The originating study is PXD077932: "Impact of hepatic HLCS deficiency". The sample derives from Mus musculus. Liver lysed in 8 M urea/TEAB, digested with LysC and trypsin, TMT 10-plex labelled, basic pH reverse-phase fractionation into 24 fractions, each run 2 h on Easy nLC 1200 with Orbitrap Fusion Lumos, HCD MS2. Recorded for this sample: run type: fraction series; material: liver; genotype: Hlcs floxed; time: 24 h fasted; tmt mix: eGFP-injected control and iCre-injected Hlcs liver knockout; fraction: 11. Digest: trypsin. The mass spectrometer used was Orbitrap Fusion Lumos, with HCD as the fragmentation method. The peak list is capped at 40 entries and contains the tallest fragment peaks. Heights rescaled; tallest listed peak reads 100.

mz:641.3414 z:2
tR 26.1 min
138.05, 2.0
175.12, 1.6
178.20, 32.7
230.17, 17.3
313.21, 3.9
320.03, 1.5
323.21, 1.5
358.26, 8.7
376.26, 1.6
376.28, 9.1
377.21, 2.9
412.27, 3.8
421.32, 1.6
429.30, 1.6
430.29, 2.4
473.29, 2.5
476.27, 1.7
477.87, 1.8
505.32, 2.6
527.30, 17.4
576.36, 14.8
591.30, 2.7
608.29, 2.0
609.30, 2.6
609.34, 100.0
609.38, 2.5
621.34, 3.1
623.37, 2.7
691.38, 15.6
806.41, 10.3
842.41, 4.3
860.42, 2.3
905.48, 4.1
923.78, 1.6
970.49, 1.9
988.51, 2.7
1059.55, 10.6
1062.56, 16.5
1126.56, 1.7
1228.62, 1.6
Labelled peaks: 376.28 y1 | 505.32 y2 | 576.36 y3 | 691.38 y4 | 806.41 y5 | 905.48 y6 | 377.21 b1 | 476.27 b2 | 591.30 b3 | 358.26 y1-18 | 412.27 b2-64 | 527.30 b3-64 | 842.41 b6-64 | 609.34 parent-64^2 | 230.17 whole tag
Best match: [TMT6plex]-M[Oxidation]VN[Deamidated]DAEK[TMT6plex] 99%
PTMs: a TMT 6/10/11-plex tag on the N-terminus, oxidation on M1, deamidation on N3 and a TMT 6/10/11-plex tag on K7
Formula: C48[13C]8H94N10[15N]2O19S
Calculated monoisotopic mass: 1280.6688 Da
Error: -0.4 ppm
Share of listed intensity explained: 67%
Bond coverage: 6 of 6
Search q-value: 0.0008
Source protein: Endoplasmic reticulum chaperone BiP (Hspa5, P20029)
Protein positions: 542-548
Taxon: Mus musculus
Measured neutral mass: 1280.668 Da